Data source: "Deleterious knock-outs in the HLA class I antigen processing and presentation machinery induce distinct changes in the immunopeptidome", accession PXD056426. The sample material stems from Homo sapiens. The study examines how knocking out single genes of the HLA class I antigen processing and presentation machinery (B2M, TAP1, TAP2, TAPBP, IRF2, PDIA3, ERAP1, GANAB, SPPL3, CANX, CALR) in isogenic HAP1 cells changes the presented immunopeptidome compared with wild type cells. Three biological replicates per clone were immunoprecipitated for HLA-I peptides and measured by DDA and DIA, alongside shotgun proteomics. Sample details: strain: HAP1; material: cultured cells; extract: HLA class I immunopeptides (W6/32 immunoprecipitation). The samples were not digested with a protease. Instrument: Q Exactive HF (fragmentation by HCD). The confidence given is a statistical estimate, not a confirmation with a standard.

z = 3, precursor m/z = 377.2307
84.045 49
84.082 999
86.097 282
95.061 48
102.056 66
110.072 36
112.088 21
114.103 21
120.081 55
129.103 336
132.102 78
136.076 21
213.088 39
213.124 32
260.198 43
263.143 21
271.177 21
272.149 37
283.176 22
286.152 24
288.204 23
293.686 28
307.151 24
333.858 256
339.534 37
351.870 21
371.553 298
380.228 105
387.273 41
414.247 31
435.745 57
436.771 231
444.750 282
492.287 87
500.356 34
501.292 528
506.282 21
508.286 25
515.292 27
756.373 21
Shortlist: {"KETRDLVRL": "secure, 99%"}
PTMs: none | Chemical formula: C48H88N16O15 | Monoisotopic mass: 1128.6615 Da | Backbone bonds with an ion: 7 of 8 | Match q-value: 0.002 | Protein match: Outer dynein arm-docking complex subunit 2 (ODAD2, Q5T2S8) | Location: 704-712 | Protein's organism: Homo sapiens | Order taken from the database: T3-R4
What each peak is:
84.082 immonium K-NH3
501.292 y8++
371.553 precursor-NH3+++
86.097 immonium L/I
436.771 y7++
492.287 y8-H2O++
132.102 y1+
102.056 immonium E
84.045 immonium E-H2O
387.273 y3+
500.356 y4+
515.292 b4+
307.151 b5-NH3++
288.204 y2+
112.088 immonium R-NH3
271.177 y2-NH3+